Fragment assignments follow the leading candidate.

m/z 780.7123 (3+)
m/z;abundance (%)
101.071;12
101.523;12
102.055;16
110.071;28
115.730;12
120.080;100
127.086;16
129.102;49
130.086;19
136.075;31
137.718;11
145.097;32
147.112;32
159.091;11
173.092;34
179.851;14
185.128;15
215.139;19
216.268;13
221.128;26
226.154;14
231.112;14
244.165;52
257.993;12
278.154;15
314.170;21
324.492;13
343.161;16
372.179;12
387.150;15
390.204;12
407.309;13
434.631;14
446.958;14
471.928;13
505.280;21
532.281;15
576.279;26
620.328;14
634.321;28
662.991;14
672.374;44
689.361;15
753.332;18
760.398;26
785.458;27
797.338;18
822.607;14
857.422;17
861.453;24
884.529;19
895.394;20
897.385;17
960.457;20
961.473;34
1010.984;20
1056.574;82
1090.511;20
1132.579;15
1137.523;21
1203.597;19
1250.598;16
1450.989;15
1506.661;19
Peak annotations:
mz,ion
120.08,imm F
129.10,b2^2
961.47,y8
147.11,y1
634.32,y5
1137.52,b9
505.28,y4
895.39,b7
1090.51,y9
1203.60,y10
130.09,y1-NH3
343.16,internal NVE
102.06,imm E
1250.60,b10
278.15,y2
Shortlist: {"KKFESDC(+57.02)IELENNVENLMK": "99%"}
Calculated monoisotopic mass: 2339.1137 Da; Intensity explained: 30%; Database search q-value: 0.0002; Residues the ladder does not order: F3-C7, I8-E9, N12-V14, N16-L17

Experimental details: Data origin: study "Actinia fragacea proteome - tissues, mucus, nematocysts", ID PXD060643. The sample derives from Actinia fragacea. The digestion used trypsin. Spectra from Q Exactive HF.